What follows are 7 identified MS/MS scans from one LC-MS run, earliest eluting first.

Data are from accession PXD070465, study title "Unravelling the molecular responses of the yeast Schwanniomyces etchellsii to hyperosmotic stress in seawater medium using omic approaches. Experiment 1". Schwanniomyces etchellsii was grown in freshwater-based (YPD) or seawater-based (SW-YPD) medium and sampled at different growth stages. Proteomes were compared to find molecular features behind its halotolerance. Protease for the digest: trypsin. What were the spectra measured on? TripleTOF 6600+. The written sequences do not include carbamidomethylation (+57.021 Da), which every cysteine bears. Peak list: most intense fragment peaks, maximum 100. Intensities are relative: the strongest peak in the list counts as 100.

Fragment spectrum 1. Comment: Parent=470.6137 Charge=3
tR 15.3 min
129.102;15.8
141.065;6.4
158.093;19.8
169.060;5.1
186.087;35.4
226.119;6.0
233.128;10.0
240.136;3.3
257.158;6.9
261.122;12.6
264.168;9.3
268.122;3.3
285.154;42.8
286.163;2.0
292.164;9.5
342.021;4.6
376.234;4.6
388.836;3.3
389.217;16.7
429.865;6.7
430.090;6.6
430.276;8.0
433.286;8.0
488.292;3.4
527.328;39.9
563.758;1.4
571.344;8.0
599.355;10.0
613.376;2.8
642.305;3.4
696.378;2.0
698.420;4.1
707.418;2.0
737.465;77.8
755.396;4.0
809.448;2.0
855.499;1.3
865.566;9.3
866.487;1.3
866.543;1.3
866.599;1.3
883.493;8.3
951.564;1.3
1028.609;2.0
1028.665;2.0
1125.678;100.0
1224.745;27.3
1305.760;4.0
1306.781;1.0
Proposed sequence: NAVPYKPIPGVVR [near certain, 99%]
Elemental formula: C66H108N18O16
Calculated mass: 1408.8191 Da
Labelled peaks:
1125.678 y10
737.465 y7
285.154 b3
527.328 y5
186.087 b2
1224.745 y11
158.093 a2
389.217 internal-PYK
261.122 internal-PY
233.128 internal-PY-CO
599.355 internal-PYKPI
292.164 internal-YK
264.168 y5++
865.566 y8
883.493 b8
430.276 y4
433.286 y8++
257.158 a3
169.060 b2-NH3
1028.609 y9
866.487 b8-NH3

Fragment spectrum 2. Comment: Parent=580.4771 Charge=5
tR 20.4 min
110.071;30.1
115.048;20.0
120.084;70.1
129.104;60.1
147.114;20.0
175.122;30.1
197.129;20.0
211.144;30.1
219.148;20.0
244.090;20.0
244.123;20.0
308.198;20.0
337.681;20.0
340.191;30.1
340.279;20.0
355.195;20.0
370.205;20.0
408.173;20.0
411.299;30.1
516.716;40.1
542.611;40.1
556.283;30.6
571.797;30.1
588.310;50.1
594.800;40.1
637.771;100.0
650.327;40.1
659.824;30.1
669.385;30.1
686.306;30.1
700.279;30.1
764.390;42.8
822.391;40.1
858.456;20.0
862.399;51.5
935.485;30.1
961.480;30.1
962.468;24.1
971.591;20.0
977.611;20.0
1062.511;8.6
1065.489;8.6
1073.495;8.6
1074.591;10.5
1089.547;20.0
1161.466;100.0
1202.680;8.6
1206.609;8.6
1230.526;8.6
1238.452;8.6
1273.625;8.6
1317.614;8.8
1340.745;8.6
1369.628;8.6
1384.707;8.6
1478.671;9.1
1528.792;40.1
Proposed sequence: HGNVEDHNEELPPLEVQVYCHNIR [very likely, 90%]
Elemental formula: C124H188N38O41S
Calculated mass: 2897.3515 Da
Labelled peaks:
637.771 b11++
1161.466 b10
862.399 y6
764.390 y12++
516.716 b9++
594.800 y9++
650.327 y10-H2O++
110.071 H immonium
175.122 y1
340.191 internal-ELP
686.306 b12++
961.480 y7
308.198 internal-LPP
1089.547 y8
1317.614 y10

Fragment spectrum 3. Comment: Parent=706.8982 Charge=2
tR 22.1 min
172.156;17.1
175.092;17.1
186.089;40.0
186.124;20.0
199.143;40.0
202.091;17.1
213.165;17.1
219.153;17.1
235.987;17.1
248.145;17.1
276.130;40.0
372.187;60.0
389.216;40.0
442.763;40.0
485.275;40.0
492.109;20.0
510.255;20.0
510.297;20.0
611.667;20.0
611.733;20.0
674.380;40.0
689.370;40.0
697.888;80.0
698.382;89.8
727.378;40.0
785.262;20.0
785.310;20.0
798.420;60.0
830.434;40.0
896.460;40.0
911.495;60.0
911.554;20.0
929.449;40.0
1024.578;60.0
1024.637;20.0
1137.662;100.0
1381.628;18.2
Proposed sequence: QFIIIANDITHK [very likely, 90%]
Elemental formula: C65H105N17O18
Calculated mass: 1411.7823 Da
Labelled peaks:
1137.662 y10
698.382 precursor-NH3++
697.888 precursor-H2O++
372.187 b3-NH3
798.420 y7
911.495 y8
1024.578 y9
186.089 internal-AN
276.130 b2
389.216 b3
485.275 b4-NH3
727.378 y6

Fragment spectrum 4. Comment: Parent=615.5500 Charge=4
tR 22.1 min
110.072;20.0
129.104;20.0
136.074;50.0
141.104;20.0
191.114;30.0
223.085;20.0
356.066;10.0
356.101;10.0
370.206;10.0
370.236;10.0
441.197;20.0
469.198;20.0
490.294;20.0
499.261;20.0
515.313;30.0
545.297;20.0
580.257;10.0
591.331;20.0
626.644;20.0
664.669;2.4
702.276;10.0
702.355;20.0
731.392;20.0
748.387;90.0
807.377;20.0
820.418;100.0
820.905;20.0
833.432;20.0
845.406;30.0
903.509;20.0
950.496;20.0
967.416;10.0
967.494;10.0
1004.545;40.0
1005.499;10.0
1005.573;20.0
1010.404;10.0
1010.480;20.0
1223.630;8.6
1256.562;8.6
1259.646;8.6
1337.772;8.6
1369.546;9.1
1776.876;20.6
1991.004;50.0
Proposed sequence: (pyro)-QDEILTHPVFNTHHSETAMLR [very likely, 90%]
Elemental formula: C107H163N31O34S
Calculated mass: 2458.1699 Da
Labelled peaks:
820.418 y14++
1991.004 y17
1776.876 y15
110.072 H immonium
469.198 b4
591.331 y5
626.644 y16+++
702.355 y6-H2O

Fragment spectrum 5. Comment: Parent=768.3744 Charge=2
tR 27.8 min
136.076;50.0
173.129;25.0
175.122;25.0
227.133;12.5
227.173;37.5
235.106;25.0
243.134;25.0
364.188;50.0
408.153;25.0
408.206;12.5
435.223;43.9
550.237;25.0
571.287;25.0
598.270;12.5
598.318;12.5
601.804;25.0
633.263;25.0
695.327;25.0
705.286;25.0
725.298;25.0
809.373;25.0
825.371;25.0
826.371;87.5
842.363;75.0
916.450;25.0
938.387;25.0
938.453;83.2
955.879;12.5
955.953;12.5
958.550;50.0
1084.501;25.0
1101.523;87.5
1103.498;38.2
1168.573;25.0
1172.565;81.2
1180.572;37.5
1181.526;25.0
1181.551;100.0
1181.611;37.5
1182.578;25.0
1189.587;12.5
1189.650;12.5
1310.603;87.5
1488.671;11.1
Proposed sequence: SLYAYITDEYAAR [very likely, 90%]
Elemental formula: C70H102N16O23
Calculated mass: 1534.7304 Da
Labelled peaks:
1101.523 y9
938.453 y8
1172.565 y10
136.076 Y immonium
364.188 b3
435.223 b4
173.129 a2
175.122 y1
825.371 y7
1084.501 y9-NH3

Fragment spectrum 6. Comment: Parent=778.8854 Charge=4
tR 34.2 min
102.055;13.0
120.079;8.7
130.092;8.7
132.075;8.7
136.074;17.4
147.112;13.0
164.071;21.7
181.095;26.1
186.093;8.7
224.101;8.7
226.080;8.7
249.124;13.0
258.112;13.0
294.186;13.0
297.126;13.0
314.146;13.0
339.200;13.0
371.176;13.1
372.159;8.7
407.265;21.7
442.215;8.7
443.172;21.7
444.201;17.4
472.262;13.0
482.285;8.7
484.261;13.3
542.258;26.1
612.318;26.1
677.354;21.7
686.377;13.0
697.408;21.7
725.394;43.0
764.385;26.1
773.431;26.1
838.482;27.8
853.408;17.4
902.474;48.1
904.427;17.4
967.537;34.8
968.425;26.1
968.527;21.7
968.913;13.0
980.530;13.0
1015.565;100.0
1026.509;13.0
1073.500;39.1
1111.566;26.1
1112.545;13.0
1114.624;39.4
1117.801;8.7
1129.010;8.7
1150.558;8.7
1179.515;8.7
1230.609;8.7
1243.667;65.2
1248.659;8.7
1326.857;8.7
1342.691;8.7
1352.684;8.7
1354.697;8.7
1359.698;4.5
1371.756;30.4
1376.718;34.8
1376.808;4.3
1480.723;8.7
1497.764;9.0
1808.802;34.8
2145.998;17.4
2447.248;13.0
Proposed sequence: CPIAGLLIEPIQSEGGDNHGSAEFFQGLR [very likely, 90%]
Elemental formula: C136H210N38O44S
Calculated mass: 3111.5084 Da
Labelled peaks:
725.394 b7
1073.500 b21++
967.537 b9
838.482 b8
612.318 b6
968.425 y18++
1111.566 y10
697.408 a7
2145.998 b21
484.261 y8++
371.176 b3
102.055 E immonium
339.200 internal-PIQ
120.079 F immonium
442.215 b4
1129.010 y21-H2O++
1230.609 y11-H2O

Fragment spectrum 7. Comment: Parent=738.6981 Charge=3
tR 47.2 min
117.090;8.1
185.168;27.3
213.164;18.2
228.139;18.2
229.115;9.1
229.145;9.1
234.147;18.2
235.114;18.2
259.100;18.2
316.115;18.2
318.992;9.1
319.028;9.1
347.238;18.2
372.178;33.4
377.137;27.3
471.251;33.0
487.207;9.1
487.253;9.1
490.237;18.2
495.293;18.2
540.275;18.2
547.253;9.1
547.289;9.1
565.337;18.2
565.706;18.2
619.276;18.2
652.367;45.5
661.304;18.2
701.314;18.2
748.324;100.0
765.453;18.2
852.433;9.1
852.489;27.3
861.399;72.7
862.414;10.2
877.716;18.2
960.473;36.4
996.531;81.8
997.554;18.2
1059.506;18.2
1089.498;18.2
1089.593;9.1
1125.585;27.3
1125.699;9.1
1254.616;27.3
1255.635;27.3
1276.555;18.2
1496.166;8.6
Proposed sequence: DFNLEEIVEEGSSLSAFISK [near certain, 99%]
Elemental formula: C98H152N22O36
Calculated mass: 2213.0740 Da
Labelled peaks:
748.324 b6
996.531 y10
861.399 b7
652.367 y6
960.473 b8
372.178 internal-LEE
471.251 internal-EEIV
852.489 y8
1125.585 y11
1254.616 y12
234.147 y2
235.114 a2
316.115 internal-EEG
490.237 b4
565.337 y5
619.276 b5
765.453 y7
1089.498 b9